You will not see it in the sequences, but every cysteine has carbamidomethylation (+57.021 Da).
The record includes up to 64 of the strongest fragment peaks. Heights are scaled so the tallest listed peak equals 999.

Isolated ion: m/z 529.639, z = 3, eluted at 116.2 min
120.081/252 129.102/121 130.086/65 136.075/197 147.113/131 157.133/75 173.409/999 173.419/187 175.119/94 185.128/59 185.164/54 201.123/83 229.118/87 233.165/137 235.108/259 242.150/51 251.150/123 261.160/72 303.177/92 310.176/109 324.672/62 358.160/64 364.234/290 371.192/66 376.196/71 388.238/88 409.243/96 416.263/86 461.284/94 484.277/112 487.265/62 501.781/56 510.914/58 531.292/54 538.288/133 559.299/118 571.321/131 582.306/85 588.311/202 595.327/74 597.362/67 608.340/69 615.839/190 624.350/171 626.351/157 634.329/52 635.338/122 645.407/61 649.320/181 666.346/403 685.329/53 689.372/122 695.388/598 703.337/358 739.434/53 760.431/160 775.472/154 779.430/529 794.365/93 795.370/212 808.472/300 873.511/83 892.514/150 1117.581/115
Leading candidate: LHLPYALLQEVYK
How sure: 99%
Modified residues: none
Molecular formula: C77H119N17O19
Monoisotopic mass: 1585.8868 Da
Intensity explained: 41%
Cleavages seen: 11 of 12
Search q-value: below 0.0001
From protein: Nesprin-2 (SYNE2, Q8WXH0)
Organism: Homo sapiens
Residues the ladder does not order: L1-H2
Explained peaks: {"129.102": "y1-H2O", "130.086": "y1-NH3", "136.075": "immonium Y", "147.113": "y1", "251.150": "b2", "310.176": "y2", "324.672": "y5-H2O²⁺", "364.234": "b3", "371.192": "int. LQE", "409.243": "y3", "461.284": "b4", "484.277": "int. LLQE", "538.288": "y4", "624.350": "b5", "649.320": "y5-NH3", "666.346": "y5", "695.388": "b6", "779.430": "y6", "808.472": "b7", "892.514": "y7"}

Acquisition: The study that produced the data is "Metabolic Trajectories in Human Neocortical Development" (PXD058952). Source organism: Homo sapiens. The proteins were cleaved with trypsin. Instrument: Orbitrap Fusion; fragmentation: HCD.